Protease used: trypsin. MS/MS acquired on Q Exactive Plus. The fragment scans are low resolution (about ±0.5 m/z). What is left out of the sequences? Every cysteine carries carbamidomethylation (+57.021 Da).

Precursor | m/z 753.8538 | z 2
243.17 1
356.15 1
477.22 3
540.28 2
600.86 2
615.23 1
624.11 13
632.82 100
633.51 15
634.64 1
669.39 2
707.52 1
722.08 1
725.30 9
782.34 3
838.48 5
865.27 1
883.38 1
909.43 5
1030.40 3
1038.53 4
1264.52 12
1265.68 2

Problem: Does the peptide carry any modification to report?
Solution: Yes, report oxidation on M9.

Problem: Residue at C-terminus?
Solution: K (lysine).

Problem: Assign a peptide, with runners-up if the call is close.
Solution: IEPEEALTM(+15.99)TNDK
Estimated confidence: 99%
Also possible: none found

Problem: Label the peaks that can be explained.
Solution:
y4	477.22
y5	624.11
y6	725.30
y7	838.48
y8	909.43
y9	1038.53
y11	1264.52
y11 2+	632.82
b2	243.17
b6	669.39
b7	782.34
b8	883.38
b9	1030.40
y11 iso1	1265.68

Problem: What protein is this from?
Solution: Uncharacterized protein YabN (yabN, P37556), residues 436 to 448.

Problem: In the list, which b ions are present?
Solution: b2, b6, b7, b8 and b9.